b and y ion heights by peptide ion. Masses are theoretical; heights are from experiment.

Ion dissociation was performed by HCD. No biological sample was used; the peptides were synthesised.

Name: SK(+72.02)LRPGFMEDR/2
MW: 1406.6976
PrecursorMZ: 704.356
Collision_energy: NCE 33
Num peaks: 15
175.119 100 y1
288.155 38 b2
290.146 62 y2
401.239 11 b3
426.189 4 y7(2+)
504.240 3 y8(2+)
557.341 24 b4
654.393 3 b5
697.297 3 y5
754.319 5 y6
851.372 78 y7
858.483 10 b7
989.524 14 b8
1118.566 39 b9
1233.593 65 b10

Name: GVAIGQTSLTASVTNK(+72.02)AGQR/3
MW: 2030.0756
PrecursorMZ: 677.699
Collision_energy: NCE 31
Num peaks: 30
157.097 68 b2
175.119 51 y1
228.134 100 b3
303.178 8 y2
316.180 3 y5(2+)
341.218 16 b4
360.199 46 y3
373.201 15 y6(2+)
398.240 7 b5
423.725 14 y7(2+)
431.236 73 y4
473.259 1 y8(2+)
526.298 5 b6
627.346 1 b7
631.352 32 y5
714.378 6 b8
745.395 56 y6
800.931 2 b16(2+)
827.462 5 b9
845.940 1 y16(2+)
846.443 98 y7
945.511 12 y8
999.547 1 b11
1032.543 35 y9
1103.580 16 y10
1204.628 14 y11
1317.712 1 y12
1400.738 2 b15
1404.744 3 y13
1505.792 3 y14

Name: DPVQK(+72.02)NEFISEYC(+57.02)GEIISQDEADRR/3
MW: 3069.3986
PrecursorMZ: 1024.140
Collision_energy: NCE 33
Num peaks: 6
175.119 100 y1
213.087 68 b2
312.155 75 b3
331.220 58 y2
440.214 64 b4
1202.612 60 y10

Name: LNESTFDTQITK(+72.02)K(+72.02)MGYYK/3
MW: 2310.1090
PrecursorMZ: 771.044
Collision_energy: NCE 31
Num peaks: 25
147.113 95 y1
228.134 88 b2
310.176 91 y2
357.177 100 b3
431.212 8 y6(2+)
444.209 20 b4
473.239 53 y3
530.261 88 y4
531.270 42 y7(2+)
545.257 2 b5
581.794 14 y8(2+)
638.336 18 y9(2+)
661.301 61 y5
692.325 20 b6
752.889 13 y11(2+)
807.352 37 b7
810.403 2 y12(2+)
861.417 75 y6
908.400 12 b8
1036.458 22 b9
1061.534 48 y7
1162.581 80 y8
1275.665 31 y9
1403.724 3 y10
1504.772 7 y11

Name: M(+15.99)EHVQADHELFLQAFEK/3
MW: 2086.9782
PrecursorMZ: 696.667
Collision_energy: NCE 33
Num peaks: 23
147.113 96 y1
276.155 31 y2
414.144 41 b3
423.224 29 y3
482.701 57 b8(2+)
494.261 47 y4
513.213 15 b4
547.222 100 b9(2+)
603.764 97 b10(2+)
622.320 30 y5
631.332 16 y10(2+)
677.298 69 b11(2+)
712.308 12 b6
724.364 23 y12(2+)
733.840 30 b12(2+)
735.404 52 y6
797.870 33 b13(2+)
827.335 70 b7
833.388 21 b14(2+)
837.928 21 y14(2+)
882.472 90 y7
995.556 67 y8
1124.599 31 y9